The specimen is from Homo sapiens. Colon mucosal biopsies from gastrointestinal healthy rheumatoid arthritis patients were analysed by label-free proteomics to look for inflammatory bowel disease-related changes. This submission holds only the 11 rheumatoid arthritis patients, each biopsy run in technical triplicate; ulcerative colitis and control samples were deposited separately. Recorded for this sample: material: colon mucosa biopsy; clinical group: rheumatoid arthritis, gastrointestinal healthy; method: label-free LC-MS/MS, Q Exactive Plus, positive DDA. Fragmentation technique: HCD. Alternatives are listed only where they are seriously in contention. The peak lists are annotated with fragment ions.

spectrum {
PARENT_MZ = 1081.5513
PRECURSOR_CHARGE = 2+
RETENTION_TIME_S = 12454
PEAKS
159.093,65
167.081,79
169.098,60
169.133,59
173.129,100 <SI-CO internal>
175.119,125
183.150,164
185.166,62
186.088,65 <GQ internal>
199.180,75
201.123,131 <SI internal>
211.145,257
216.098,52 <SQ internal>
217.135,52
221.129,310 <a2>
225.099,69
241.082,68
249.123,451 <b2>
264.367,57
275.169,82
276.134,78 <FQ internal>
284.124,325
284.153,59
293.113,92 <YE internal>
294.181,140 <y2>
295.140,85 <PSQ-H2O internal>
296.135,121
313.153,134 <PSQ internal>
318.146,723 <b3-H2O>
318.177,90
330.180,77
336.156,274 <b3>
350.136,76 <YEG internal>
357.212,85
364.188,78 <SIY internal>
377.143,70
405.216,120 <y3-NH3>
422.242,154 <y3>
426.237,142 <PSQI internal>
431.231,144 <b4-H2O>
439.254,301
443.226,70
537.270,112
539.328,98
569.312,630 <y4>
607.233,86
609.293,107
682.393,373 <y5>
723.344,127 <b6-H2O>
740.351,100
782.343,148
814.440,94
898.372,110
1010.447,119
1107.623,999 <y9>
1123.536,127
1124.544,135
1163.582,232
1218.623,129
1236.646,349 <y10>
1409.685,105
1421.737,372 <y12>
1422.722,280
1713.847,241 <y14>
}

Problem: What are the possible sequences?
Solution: TFSIYEGQEPSQIIFQFK
Certainty: near certain
Other possibilities: nothing close

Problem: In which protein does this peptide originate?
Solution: Cadherin-17 (CDH17, Q12864), residues 35 to 52.

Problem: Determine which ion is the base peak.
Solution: Ion: y9. m/z: 1107.623. Corresponds to the last 9 residues (PSQIIFQFK), charge 1+.

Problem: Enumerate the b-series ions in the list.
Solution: b2 and b3.